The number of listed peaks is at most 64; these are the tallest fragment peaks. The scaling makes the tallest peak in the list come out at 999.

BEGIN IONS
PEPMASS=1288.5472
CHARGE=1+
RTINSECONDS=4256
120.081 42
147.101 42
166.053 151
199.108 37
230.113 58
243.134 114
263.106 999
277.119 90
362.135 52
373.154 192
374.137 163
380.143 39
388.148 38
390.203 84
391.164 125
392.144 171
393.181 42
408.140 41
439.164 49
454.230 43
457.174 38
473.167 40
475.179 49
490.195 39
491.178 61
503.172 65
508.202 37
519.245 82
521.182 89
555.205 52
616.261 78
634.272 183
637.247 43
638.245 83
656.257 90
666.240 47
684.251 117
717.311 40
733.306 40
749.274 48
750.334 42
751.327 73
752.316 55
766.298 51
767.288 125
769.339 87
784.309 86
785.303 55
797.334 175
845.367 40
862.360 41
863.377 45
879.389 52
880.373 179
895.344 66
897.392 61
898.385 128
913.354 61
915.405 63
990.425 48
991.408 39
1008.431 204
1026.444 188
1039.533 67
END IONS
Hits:
#1 IEFEDYTQPM[+15.9949]	0.99
PTMs: oxidation on M10; Chemical formula: C57H81N11O21S; Calculated monoisotopic mass: 1287.5329 Da; Precursor mass error: +5.4 ppm; Explained intensity: 65%; Protein match: Formin-binding protein 1 (FNBP1, Q96RU3); Position in protein: 282-291; Observed mass: 1287.540 Da; Residues the ladder does not order: I1-E2
Matched peaks: [(166.053, "y1"), (263.106, "y2"), (391.164, "y3"), (243.134, "b2"), (390.203, "b3"), (519.245, "b4"), (634.272, "b5"), (797.334, "b6"), (898.385, "b7"), (1026.444, "b8"), (199.108, "y2-CH4SO"), (373.154, "y3-H2O"), (638.245, "y5-NH3"), (616.261, "b5-H2O"), (880.373, "b7-H2O"), (1008.431, "b8-H2O"), (769.339, "a6"), (230.113, "internal TQ"), (277.119, "internal EF"), (362.135, "internal DYT-H2O"), (374.137, "internal FED-H2O"), (380.143, "internal DYT"), (392.144, "internal FED"), (408.140, "internal EDY"), (508.202, "internal DYTQ"), (555.205, "internal FEDY"), (120.081, "Imm-F")]

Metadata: The sample was sourced from Homo sapiens. The sample: strain: HMy2.C1R transfected with HLA-B*40:02; material: B lymphoblastoid cells; extract: HLA class I-bound peptides (W6/32 immunoaffinity, acid elution). Note that the peptides were measured with no protease digestion. MS/MS on Q Exactive, fragmentation by HCD.